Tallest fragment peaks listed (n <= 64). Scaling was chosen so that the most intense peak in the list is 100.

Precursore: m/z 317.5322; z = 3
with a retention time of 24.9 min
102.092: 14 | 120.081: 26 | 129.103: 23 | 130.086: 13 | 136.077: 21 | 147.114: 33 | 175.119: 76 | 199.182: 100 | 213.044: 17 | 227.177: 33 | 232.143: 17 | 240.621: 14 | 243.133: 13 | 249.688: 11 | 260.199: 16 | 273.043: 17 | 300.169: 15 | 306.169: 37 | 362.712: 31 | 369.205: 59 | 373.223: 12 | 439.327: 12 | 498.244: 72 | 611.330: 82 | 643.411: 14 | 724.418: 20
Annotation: 175.119 y1+ +R | 232.143 y2+ +G | 369.205 y3+ +H | 498.244 y4+ +E | 611.330 y5+ +L | 306.169 y5++ | 724.418 y6+ +L | 362.712 y6++ | 227.177 b2+ +II | 240.621 y4-H2O++ | 199.182 a2+
Putative peptide: IILLEHGR
Confidence: very strong
Alternative assignments: none in contention
Molecular formula: C43H75N13O11
Bond coverage: 6 of 7
Protein: Methyltransferase OMS1, mitochondrial (OMS1, Q06668)
Location: 357-364
Protein's organism: Saccharomyces cerevisiae
Measured neutral mass: 949.575 Da
Residues whose order the peaks leave open: none

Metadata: The biological source of the sample is Saccharomyces cerevisiae. The study screens AMPylated (and phosphorylated) proteins in yeast mitochondria from wild-type cells and cells lacking the SelO-family AMPylase Fmp40. Percoll-purified mitochondria from both strains were analysed label-free, alongside Trx3-myc pull-downs from both backgrounds. A role for Atp16 serine 29 modification in ATP synthase coupling was then tested with point mutants. Experimental condition: material: mitochondria; genotype: wild type; method: Orbitrap Exploris 480, DDA positive mode. Proteins were digested with trypsin. The experiment used HCD for fragmentation.